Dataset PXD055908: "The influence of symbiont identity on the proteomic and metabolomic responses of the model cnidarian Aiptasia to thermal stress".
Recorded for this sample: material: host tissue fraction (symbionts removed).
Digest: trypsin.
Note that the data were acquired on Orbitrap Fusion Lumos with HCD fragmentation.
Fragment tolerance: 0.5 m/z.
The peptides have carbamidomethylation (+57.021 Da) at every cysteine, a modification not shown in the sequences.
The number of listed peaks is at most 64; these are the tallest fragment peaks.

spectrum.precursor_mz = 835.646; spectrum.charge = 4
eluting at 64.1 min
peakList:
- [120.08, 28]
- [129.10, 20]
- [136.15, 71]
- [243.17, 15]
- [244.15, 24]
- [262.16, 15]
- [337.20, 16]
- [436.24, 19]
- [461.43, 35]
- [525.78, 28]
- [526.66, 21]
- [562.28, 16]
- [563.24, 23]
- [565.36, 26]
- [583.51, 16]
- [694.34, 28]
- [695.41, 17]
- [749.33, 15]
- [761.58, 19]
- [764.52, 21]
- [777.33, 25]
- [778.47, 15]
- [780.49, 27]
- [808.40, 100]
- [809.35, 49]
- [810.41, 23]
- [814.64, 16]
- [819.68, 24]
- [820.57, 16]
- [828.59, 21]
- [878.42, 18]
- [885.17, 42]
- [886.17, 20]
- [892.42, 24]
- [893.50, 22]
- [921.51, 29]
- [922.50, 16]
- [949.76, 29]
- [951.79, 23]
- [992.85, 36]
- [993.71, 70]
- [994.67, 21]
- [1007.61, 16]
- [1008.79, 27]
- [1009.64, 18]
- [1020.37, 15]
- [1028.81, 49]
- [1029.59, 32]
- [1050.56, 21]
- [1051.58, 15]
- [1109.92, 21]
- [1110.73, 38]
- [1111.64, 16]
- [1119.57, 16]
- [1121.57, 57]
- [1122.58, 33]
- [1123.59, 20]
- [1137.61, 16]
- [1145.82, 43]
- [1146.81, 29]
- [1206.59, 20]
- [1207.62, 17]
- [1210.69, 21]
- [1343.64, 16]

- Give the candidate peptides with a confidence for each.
  HQAVEENIEAYASEIQALHSQVDTLGDEDK
Confidence: very high

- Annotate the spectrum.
  262.16 is y2 +DK, 563.24 is y5 +GDE, 777.33 is y7 +TL, 892.42 is y8 +D, 1119.57 is y10 +QV, 1206.59 is y11 +S, 1343.64 is y12 +H, 828.59 is y15++ +QAL, 885.17 is y16++ +I, 949.76 is y17++ +E, 992.85 is y18++ +S, 1028.81 is y19++ +A, 1109.92 is y20++ +Y, 1145.82 is y21++ +A, 337.20 is b3 +HQA, 436.24 is b4 +V, 565.36 is b5 +E, 694.34 is b6 +E, 808.40 is b7 +N, 921.51 is b8 +I, 461.43 is b8++, 1050.56 is b9 +E, 525.78 is b9++, 1121.57 is b10 +A, 129.10 is y1-H2O, 244.15 is y2-H2O, 136.15 is imm. Y, 695.41 is b6 iso1, 778.47 is y7 iso1, 809.35 is b7 iso1, 922.50 is b8 iso1, 1051.58 is b9 iso1, 1122.58 is b10 iso1, 1207.62 is y11 iso1

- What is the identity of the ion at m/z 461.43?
  m/z 461.43 corresponds to b8++, i.e. the first 8 residues (HQAVEENI), charge 2+.

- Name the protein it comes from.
  Spectrin beta chain (A0A913X4F3), residues 824 to 853 (shared; other genes: 1).

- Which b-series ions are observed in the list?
  b3, b4, b5, b6, b7, b8, b9 and b10.